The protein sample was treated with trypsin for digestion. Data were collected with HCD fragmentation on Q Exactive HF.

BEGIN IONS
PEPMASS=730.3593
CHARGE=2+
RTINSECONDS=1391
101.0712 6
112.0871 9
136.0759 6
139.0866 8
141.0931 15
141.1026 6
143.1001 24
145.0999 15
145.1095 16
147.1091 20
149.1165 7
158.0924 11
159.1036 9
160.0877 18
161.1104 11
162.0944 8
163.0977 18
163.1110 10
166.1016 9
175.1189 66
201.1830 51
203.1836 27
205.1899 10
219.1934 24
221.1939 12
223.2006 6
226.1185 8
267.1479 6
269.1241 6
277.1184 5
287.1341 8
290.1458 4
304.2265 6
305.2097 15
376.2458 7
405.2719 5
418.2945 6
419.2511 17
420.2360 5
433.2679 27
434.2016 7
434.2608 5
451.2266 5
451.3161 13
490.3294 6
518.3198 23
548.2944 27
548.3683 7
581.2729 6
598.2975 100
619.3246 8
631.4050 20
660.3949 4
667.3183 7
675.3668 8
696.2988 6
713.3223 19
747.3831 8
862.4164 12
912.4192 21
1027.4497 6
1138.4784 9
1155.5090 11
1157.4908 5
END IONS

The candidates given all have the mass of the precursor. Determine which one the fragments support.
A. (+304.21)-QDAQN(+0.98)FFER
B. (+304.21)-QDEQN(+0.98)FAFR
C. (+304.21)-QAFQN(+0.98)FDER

(+304.21)-QDAQN(+0.98)FFER, option A.

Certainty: confident, 99%
Fragment assignments:
ion	m/z
y1	175.1189
y3	451.2266
y4	598.2975
y5	713.3223
y7	912.4192
y8	1027.4497
b1	433.2679
b2	548.2944
b3	619.3246
b4	747.3831
b5	862.4164
y1-17	158.0924
y2-17	287.1341
y3-17	434.2016
y4-17	581.2729
y5-17	696.2988
a1	405.2719
imm. Q	101.0712
imm. R-17	112.0871
intact tag	305.2097